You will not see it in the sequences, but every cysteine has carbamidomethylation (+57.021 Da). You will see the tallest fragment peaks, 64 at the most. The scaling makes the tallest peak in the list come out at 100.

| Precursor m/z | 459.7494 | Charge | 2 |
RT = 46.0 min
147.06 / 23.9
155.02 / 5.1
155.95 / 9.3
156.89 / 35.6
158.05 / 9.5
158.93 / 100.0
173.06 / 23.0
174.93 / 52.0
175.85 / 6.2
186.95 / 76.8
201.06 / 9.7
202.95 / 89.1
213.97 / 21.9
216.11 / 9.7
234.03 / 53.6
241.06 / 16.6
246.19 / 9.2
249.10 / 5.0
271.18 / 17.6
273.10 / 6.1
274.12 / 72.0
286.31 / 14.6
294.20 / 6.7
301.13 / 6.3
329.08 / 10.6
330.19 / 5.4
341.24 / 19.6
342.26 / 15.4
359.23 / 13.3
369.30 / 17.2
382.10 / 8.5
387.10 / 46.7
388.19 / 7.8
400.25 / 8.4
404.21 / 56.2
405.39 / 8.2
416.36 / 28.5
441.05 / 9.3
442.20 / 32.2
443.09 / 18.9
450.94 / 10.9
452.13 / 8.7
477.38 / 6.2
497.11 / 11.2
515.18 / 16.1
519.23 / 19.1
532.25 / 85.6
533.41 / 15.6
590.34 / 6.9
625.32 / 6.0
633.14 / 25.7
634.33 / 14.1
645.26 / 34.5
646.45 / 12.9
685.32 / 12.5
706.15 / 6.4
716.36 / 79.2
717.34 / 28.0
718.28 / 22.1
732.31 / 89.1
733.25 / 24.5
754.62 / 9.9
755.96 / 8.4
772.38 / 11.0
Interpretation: SDALQGLSK, probability 0.99
Mods: none; Bond coverage: 7 of 8; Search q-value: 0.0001; Source protein: PF03932 family protein CutC (cutC, Q8XCH4); Position in protein: 152-160
Marked peaks: 147.06 (y1); 234.03 (y2); 404.21 (y4); 532.25 (y5); 645.26 (y6); 716.36 (y7); 416.36 (y8²⁺); 202.95 (b2); 274.12 (b3); 387.10 (b4); 515.18 (b5); 685.32 (b7); 772.38 (b8); 216.11 (y2-H2O); 497.11 (b5-H2O); 174.93 (a2); 450.94 (p-H2O²⁺); 388.19 (b4 iso1); 405.39 (y4 iso1); 533.41 (y5 iso1); 646.45 (y6 iso1); 717.34 (y7 iso1)

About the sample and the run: Material from Escherichia coli was analysed. The sample: material: cells. The enzyme used for digestion was trypsin. Note that the data were acquired on LTQ Orbitrap Elite with CID fragmentation. The fragment scans are low resolution (about ±0.5 m/z).